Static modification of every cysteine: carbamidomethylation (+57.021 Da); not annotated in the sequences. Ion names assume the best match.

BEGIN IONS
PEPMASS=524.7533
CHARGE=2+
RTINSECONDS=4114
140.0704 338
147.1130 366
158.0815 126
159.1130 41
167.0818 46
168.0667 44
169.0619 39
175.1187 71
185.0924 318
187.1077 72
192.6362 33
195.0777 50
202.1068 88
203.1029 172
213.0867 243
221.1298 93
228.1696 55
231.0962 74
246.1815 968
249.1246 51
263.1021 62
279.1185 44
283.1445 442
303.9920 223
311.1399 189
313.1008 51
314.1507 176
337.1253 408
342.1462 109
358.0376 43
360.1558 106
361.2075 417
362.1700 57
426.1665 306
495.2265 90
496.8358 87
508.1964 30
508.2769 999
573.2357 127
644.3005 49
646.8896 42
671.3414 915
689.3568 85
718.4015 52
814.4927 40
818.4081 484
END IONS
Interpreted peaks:
y1	147.1130
y2	246.1815
y3	361.2075
y4	508.2769
y5	671.3414
y6	818.4081
b2	231.0962
y2-H2O	228.1696
b2-H2O	213.0867
b3-H2O	360.1558
a2	203.1029
internal TF-CO	221.1298
internal TF	249.1246
internal FD	263.1021
internal FY-CO	283.1445
internal FY	311.1399
internal FDV	362.1700
internal YFD	426.1665
internal FYFD	573.2357
Top hit: ETFYFDVK
Confidence in the match: 99%
Elemental formula: C51H69N9O15; Precursor mass error: +0.7 ppm; Share of listed intensity explained: 69%; Backbone bonds with an ion: 6 of 7; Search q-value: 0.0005; Protein match: NAD(P) transhydrogenase, mitochondrial isoform X1 (nnt, A0AC58I8H8); Position in protein: 400-407; Taxon: Danio rerio; Measured neutral mass: 1047.492 Da

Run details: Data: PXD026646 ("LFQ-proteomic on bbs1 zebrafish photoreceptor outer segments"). organism=Danio rerio. The proteins had been digested by trypsin. Run on Q Exactive HF, fragmented with HCD.